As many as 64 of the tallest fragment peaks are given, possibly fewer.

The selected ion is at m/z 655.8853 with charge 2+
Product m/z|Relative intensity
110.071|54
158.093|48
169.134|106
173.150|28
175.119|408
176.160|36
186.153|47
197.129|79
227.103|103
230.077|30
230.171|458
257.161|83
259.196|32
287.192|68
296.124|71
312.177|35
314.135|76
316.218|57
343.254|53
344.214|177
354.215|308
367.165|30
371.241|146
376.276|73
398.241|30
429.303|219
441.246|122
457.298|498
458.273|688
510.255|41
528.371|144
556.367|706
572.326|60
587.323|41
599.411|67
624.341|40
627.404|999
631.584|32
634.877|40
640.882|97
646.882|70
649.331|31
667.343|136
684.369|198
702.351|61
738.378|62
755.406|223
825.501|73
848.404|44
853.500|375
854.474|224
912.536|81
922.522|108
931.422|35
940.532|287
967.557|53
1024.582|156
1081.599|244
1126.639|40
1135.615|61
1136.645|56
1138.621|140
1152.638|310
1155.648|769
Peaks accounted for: 175.119 y1, 371.241 y3, 458.273 y4, 684.369 y6, 755.406 y7, 854.474 y8, 967.557 y9, 1024.582 y10, 287.192 b1, 344.214 b2, 457.298 b3, 556.367 b4, 627.404 b5, 853.500 b7, 940.532 b8, 1136.645 b10, 158.093 y1-NH3, 257.161 y2-NH3, 354.215 y3-NH3, 441.246 y4-NH3, 667.343 y6-NH3, 738.378 y7-NH3, 922.522 b8-H2O, 259.196 a1, 316.218 a2, 429.303 a3, 528.371 a4, 599.411 a5, 825.501 a7, 912.536 a8, 646.882 p-H2O^2, 169.134 PV-CO internal, 197.129 PV internal, 227.103 PE internal, 296.124 PES-H2O internal, 314.135 PES internal, 510.255 PESPV internal, 230.171 intact tag
Proposed sequence: [TMT6plex]-GGLVAPESPVR
Posterior probability: 0.99
Mods: a TMT 6/10/11-plex tag on the N-terminus; Calculated monoisotopic mass: 1309.7557 Da; Intensity explained: 76%; Cleavages seen: 8 of 10; Measured neutral mass: 1309.756 Da; Residues whose order the peaks leave open: P6-E7, P9-V10

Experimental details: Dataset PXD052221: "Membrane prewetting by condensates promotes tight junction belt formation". Species: Canis lupus familiaris. APEX2 biotin-phenol labelling, SP3 digestion with trypsin, TMT10plex labelling, high-pH fractionation into 6 fractions, nanoLC on Orbitrap Fusion Lumos, data-dependent acquisition. Digested with trypsin. Recorded on Orbitrap Fusion Lumos.